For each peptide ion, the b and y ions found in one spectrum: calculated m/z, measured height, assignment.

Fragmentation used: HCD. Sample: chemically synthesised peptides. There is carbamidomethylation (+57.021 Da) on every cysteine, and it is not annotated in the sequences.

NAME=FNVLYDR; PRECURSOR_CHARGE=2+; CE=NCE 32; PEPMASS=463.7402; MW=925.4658
│ peak_mz │ I │ Annotation │
│ 175.119 │ 51 │ y1+ │
│ 262.119 │ 92 │ b2+ │
│ 290.146 │ 10 │ y2+ │
│ 361.187 │ 11 │ b3+ │
│ 453.209 │ 86 │ y3+ │
│ 566.293 │ 100 │ y4+ │
│ 665.362 │ 84 │ y5+ │
│ 779.405 │ 42 │ y6+ │
$$$$

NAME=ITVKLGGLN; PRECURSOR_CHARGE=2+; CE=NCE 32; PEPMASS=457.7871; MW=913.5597
│ peak_mz │ I │ Annotation │
│ 133.061 │ 100 │ y1+ │
│ 215.139 │ 48 │ b2+ │
│ 246.145 │ 8 │ y2+ │
│ 303.166 │ 3 │ y3+ │
│ 360.188 │ 5 │ y4+ │
│ 442.302 │ 23 │ b4+ │
│ 473.272 │ 23 │ y5+ │
│ 555.386 │ 4 │ b5+ │
│ 601.367 │ 53 │ y6+ │
│ 669.429 │ 41 │ b7+ │
│ 700.435 │ 93 │ y7+ │
│ 782.513 │ 8 │ b8+ │
│ 801.483 │ 75 │ y8+ │
$$$$

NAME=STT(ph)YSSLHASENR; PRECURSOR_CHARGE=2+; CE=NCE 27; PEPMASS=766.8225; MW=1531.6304
│ peak_mz │ I │ Annotation │
│ 175.119 │ 16 │ y1+ │
│ 189.087 │ 12 │ b2+ │
│ 289.162 │ 34 │ y2+ │
│ 357.170 │ 3 │ y6++ │
│ 370.101 │ 17 │ b3+ │
│ 418.204 │ 10 │ y3+ │
│ 457.228 │ 7 │ y8++ │
│ 500.744 │ 20 │ y9++ │
│ 505.237 │ 43 │ y4+ │
│ 533.164 │ 6 │ b4+ │
│ 576.274 │ 69 │ y5+ │
│ 582.276 │ 100 │ y10++ │
│ 620.196 │ 9 │ b5+ │
│ 672.783 │ 16 │ y11++ │
│ 713.333 │ 99 │ y6+ │
│ 826.417 │ 26 │ y7+ │
│ 913.449 │ 55 │ y8+ │
│ 957.371 │ 19 │ b8+ │
│ 1000.481 │ 89 │ y9+ │
│ 1028.408 │ 12 │ b9+ │
│ 1163.544 │ 37 │ y10+ │
│ 1244.483 │ 8 │ b11+ │
$$$$

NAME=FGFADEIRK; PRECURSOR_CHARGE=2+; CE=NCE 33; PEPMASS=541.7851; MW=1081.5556
│ peak_mz │ I │ Annotation │
│ 147.113 │ 23 │ y1+ │
│ 205.097 │ 36 │ b2+ │
│ 303.214 │ 4 │ y2+ │
│ 330.687 │ 3 │ y5++ │
│ 352.166 │ 18 │ b3+ │
│ 366.206 │ 12 │ y6++ │
│ 416.298 │ 18 │ y3+ │
│ 439.740 │ 34 │ y7++ │
│ 468.251 │ 36 │ y8++ │
│ 545.341 │ 24 │ y4+ │
│ 660.367 │ 66 │ y5+ │
│ 731.405 │ 100 │ y6+ │
│ 878.473 │ 38 │ y7+ │
│ 935.495 │ 60 │ y8+ │
$$$$

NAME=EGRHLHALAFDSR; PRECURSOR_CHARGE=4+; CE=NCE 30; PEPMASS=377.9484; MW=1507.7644
│ peak_mz │ I │ Annotation │
│ 175.119 │ 13 │ y1+ │
│ 262.151 │ 93 │ y2+ │
│ 262.627 │ 3 │ y4++ │
│ 365.691 │ 69 │ b6++ │
│ 377.178 │ 66 │ y3+ │
│ 401.209 │ 100 │ b7++ │
│ 457.751 │ 34 │ b8++ │
│ 480.231 │ 4 │ b4+ │
│ 493.270 │ 21 │ b9++ │
│ 524.246 │ 18 │ y4+ │
│ 593.315 │ 14 │ b5+ │
│ 595.283 │ 9 │ y5+ │
│ 730.374 │ 3 │ b6+ │
│ 801.411 │ 3 │ b7+ │
$$$$

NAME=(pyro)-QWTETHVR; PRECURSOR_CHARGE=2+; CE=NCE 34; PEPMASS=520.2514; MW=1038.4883
│ peak_mz │ I │ Annotation │
│ 175.119 │ 37 │ y1+ │
│ 256.651 │ 14 │ y4++ │
│ 274.187 │ 34 │ y2+ │
│ 298.119 │ 25 │ b2+ │
│ 321.172 │ 7 │ y5++ │
│ 371.696 │ 35 │ y6++ │
│ 399.166 │ 20 │ b3+ │
│ 411.246 │ 58 │ y3+ │
│ 512.294 │ 100 │ y4+ │
│ 528.209 │ 2 │ b4+ │
│ 629.257 │ 3 │ b5+ │
│ 641.337 │ 56 │ y5+ │
│ 742.384 │ 56 │ y6+ │
│ 766.315 │ 6 │ b6+ │
│ 865.384 │ 3 │ b7+ │
$$$$

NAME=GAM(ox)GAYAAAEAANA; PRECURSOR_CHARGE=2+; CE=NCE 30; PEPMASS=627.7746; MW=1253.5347
│ peak_mz │ I │ Annotation │
│ 129.066 │ 2 │ b2+ │
│ 204.098 │ 100 │ y2+ │
│ 275.135 │ 21 │ y3+ │
│ 276.101 │ 7 │ b3+ │
│ 333.123 │ 2 │ b4+ │
│ 346.172 │ 10 │ y4+ │
│ 404.160 │ 12 │ b5+ │
│ 546.252 │ 11 │ y6+ │
│ 567.223 │ 8 │ b6+ │
│ 617.289 │ 7 │ y7+ │
│ 638.260 │ 42 │ b7+ │
│ 709.297 │ 73 │ b8+ │
│ 780.334 │ 74 │ b9+ │
│ 909.377 │ 97 │ b10+ │
│ 980.414 │ 41 │ b11+ │
│ 1051.451 │ 12 │ b12+ │
$$$$

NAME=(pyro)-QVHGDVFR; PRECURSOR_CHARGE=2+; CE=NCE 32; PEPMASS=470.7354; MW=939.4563
│ peak_mz │ I │ Annotation │
│ 175.119 │ 16 │ y1+ │
│ 211.108 │ 2 │ b2+ │
│ 322.187 │ 6 │ y2+ │
│ 348.167 │ 28 │ b3+ │
│ 365.685 │ 100 │ y6++ │
│ 405.188 │ 10 │ b4+ │
│ 415.219 │ 3 │ y7++ │
│ 421.256 │ 26 │ y3+ │
│ 520.215 │ 15 │ b5+ │
│ 536.283 │ 13 │ y4+ │
│ 593.304 │ 96 │ y5+ │
│ 619.283 │ 9 │ b6+ │
│ 730.363 │ 8 │ y6+ │
│ 766.352 │ 2 │ b7+ │
$$$$